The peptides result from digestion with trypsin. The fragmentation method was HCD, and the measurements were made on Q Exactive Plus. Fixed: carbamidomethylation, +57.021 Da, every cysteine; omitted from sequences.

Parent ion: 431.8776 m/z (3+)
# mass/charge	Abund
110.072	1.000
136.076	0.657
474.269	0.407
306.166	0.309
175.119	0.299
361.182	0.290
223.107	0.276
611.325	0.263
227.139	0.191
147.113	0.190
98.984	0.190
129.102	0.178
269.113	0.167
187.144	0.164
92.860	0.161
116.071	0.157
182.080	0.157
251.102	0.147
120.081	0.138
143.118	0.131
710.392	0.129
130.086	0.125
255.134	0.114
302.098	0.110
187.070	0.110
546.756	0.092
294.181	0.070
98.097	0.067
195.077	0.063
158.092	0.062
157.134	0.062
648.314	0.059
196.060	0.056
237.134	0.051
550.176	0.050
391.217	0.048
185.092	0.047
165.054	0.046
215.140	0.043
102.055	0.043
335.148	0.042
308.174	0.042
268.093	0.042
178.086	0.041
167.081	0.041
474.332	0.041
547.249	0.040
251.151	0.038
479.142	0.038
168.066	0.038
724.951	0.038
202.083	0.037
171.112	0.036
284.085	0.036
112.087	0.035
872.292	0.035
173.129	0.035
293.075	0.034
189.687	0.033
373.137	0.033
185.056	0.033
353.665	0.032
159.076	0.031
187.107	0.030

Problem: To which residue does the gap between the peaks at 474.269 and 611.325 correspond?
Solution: The match is histidine (H): gap 137.056, residue mass 137.059.

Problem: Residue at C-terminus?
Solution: Residue: arginine (R).

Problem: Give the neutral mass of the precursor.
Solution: Subtract 1.00728 from the m/z and multiply the result by 3: 1292.611 Da.

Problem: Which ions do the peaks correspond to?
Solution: 175.119 y1, 361.182 y3, 474.269 y4, 611.325 y5, 306.166 y5^2, 710.392 y6, 391.217 y7^2, 158.092 y1-NH3, 195.077 b2-NH3, 302.098 int(DDA), 373.137 int(DDAA), 102.055 imm. E, 110.072 imm. H, 112.087 imm. R-NH3

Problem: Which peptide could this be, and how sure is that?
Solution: NPDDAAVHLGER [near certain]

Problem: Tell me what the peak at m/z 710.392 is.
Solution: That peak, m/z 710.392, is y6: the last 6 residues (VHLGER), charge 1+.

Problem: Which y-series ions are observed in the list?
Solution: y1, y3, y4, y5, y6 and y7.